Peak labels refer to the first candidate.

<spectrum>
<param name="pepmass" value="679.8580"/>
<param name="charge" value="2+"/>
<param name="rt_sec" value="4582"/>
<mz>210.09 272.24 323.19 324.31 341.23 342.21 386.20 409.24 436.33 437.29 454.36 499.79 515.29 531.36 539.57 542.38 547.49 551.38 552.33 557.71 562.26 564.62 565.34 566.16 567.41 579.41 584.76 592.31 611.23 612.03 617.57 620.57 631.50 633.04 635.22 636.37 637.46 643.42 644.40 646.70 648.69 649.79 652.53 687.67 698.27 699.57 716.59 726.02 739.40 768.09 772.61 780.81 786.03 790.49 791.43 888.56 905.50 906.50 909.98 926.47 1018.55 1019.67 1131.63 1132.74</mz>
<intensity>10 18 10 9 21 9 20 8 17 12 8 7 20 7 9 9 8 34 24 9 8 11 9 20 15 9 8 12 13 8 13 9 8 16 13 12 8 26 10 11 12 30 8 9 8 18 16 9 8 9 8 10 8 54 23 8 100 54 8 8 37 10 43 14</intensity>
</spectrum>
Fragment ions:
mz,ion
272.24,y2
386.20,y3
515.29,y4
643.42,y5
790.49,y6
905.50,y7
1018.55,y8
1131.63,y9
341.23,b3
454.36,b4
716.59,b6
888.56,y7-NH3
210.09,b2-H2O
323.19,b3-H2O
436.33,b4-H2O
551.38,b5-H2O
644.40,y5 isotope
791.43,y6 isotope
906.50,y7 isotope
1019.67,y8 isotope
1132.74,y9 isotope
Matches:
1. QVLIDFQENPR, confident, 99%
Modifications: none
Chemical formula: C60H95N17O19
Monoisotopic mass: 1357.6990 Da
Precursor mass error: +1.8 ppm
Matched intensity: 54%
Backbone bonds with an ion: 8 of 10
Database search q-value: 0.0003
Residues the ladder does not order: Q1-V2, P10-R11

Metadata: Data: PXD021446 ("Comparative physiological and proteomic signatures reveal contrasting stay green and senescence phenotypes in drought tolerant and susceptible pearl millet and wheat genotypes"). The study covers Triticum aestivum and [Pennisetum] glaucum subsp. monodii. Digest: trypsin. Data were collected with CID fragmentation on LTQ Orbitrap Elite. Fragments were measured at unit resolution, so match them within 0.5 m/z.